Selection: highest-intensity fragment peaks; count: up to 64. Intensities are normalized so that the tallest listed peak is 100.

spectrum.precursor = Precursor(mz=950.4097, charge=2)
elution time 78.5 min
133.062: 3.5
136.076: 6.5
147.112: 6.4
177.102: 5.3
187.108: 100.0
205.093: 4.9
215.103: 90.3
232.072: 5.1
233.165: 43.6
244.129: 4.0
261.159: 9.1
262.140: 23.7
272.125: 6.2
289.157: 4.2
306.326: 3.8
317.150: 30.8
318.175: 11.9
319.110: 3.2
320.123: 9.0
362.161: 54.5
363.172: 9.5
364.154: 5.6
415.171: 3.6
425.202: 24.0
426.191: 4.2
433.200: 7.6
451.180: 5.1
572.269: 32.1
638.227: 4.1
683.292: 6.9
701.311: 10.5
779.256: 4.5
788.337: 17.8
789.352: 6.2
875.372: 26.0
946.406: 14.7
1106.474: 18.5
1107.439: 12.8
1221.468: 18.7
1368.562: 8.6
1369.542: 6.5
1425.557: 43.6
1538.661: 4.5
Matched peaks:
147.112	y1 +K
262.140	y2 +D
425.202	y3 +Y
572.269	y4 +F
701.311	y5 +E
788.337	y6 +S
875.372	y7 +S
946.406	y8 +A
1221.468	y10 +DC[+57.0215]
1425.557	y12 +GF
1538.661	y13 +L
215.103	b2 +DV
244.129	y2-H2O
683.292	y5-H2O
187.108	a2
232.072	int C[+57.0215]A
233.165	int FL-CO
261.159	int FL
320.123	int GFD
451.180	int SSEF
136.076	imm Y
Assignment: DVFLGFDC[+57.0215]ASSEFYDK, possible / DVFIGFDC[+57.0215]ASSEFYDK, possible
The I/L forms fit the peaks equally well.

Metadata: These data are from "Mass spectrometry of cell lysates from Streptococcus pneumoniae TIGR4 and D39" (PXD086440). Organisms in this study: Streptococcus pneumoniae TIGR4 and Streptococcus pneumoniae D39. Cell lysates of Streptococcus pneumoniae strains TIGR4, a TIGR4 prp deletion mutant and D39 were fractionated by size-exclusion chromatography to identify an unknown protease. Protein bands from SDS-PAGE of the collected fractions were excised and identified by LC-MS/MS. Sample details: strain: TIGR4; genotype: wild type; material: cell lysate; extract: size-exclusion fractions 4-5, >10 kDa, SDS-PAGE band. Cleaved with trypsin. Tandem mass spectra were obtained on Q Exactive HF.